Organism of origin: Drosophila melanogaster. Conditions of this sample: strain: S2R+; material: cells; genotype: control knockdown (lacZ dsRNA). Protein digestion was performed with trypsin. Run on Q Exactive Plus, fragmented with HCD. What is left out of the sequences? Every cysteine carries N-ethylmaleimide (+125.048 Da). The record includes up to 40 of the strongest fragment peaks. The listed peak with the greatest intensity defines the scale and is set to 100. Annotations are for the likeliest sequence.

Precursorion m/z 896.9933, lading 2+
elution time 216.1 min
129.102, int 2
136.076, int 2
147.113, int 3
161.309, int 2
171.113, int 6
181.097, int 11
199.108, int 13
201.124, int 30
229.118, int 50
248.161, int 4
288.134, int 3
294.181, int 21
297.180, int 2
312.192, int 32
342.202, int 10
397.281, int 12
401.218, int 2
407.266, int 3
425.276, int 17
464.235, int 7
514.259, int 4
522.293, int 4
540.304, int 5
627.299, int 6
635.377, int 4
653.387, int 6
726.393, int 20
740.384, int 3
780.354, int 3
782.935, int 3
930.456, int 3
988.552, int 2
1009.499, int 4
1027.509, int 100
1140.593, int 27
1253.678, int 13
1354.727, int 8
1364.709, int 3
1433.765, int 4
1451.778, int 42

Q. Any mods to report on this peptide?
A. Yes (oxidation to kynurenine on W9).

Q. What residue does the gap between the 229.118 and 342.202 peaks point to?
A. The spacing of 113.084 matches leucine or isoleucine (L/I), whose residue mass is 113.084.

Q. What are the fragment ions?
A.
  147.113 y1 +K
  248.161 y2 +T
  464.235 y4 +SE
  627.299 y5 +Y
  740.384 y6 +L
  930.456 y7 +W[Trp->Kynurenin]
  1027.509 y8 +P
  514.259 y8^2
  1140.593 y9 +L
  1253.678 y10 +L
  1354.727 y11 +T
  1451.778 y12 +P
  726.393 y12^2
  782.935 y13^2 +L
  229.118 b2 +DL
  342.202 b3 +L
  540.304 b5 +PT
  653.387 b6 +L
  129.102 y1-18
  1009.499 y8-18
  1433.765 y12-18
  522.293 b5-18
  635.377 b6-18
  201.124 a2
  171.113 int. PT-28
  181.097 int. PT-18
  199.108 int. PT
  288.134 int. PW[Trp->Kynurenin]
  294.181 int. LPT-18
  312.192 int. LPT
  401.218 int. LPW[Trp->Kynurenin]
  425.276 int. LLPT
  780.354 int. PW[Trp->Kynurenin]LYSE
  136.076 imm Y

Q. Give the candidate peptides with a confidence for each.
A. DLLPTLLPW[Trp->Kynurenin]LYSETK (confidence 0.90)

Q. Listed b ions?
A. b2, b3, b5 and b6.

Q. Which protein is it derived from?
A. Cullin-associated NEDD8-dissociated protein 1 (Cand1, Q9VKY2), residues 1059 to 1073.

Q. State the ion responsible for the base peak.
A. Ion y8 is the peak at m/z 1027.509: the last 8 residues (PWLYSETK), charge 1+.

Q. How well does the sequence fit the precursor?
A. Referenced to the computed m/z of 896.9902, the error is +3.5 ppm.